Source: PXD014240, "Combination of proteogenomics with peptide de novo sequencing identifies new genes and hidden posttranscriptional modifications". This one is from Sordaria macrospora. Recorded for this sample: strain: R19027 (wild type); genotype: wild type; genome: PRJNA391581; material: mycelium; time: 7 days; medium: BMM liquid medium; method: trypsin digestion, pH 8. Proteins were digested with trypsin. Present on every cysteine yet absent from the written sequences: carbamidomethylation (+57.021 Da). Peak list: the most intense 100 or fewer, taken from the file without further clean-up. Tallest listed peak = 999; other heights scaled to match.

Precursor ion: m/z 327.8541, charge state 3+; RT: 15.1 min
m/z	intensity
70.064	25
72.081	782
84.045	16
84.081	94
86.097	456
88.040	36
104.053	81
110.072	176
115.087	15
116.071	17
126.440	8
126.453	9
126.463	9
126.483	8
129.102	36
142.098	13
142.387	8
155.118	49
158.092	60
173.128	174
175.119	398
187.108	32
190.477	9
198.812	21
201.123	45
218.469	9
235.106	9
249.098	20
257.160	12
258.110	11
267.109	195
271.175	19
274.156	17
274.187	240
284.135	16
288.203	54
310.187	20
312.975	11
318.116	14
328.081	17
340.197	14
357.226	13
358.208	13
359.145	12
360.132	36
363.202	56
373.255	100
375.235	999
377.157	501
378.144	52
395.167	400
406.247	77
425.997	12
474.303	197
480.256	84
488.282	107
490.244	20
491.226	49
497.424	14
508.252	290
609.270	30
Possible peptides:
1. HEQLVSIR: secure, 99%
Precursor mass error: +0.1 ppm; Share of listed intensity explained: 80%; Bonds covered: 6 of 7; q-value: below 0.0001; Source protein: Uncharacterized protein (SMACR_05521, A0A8S8ZW50); Taxon: Sordaria macrospora
Ion assignments: 72.081: Imm-V, 84.045: Imm-E-H2O, 86.097: Imm-L/I, 110.072: Imm-H, 158.092: y_1-NH3, 173.128: SI-CO internal, 175.119: y_1, 187.108: VS internal, 201.123: SI internal, 249.098: b_2-H2O, 258.110: EQ internal, 267.109: b_2, 271.175: y_2-NH3, 288.203: y_2, 357.226: y_3-H2O, 358.208: y_3-NH3, 375.235: y_3, 377.157: b_3-H2O, 378.144: b_3-NH3, 395.167: b_3, 474.303: y_4, 480.256: a_4, 490.244: b_4-H2O, 491.226: b_4-NH3, 508.252: b_4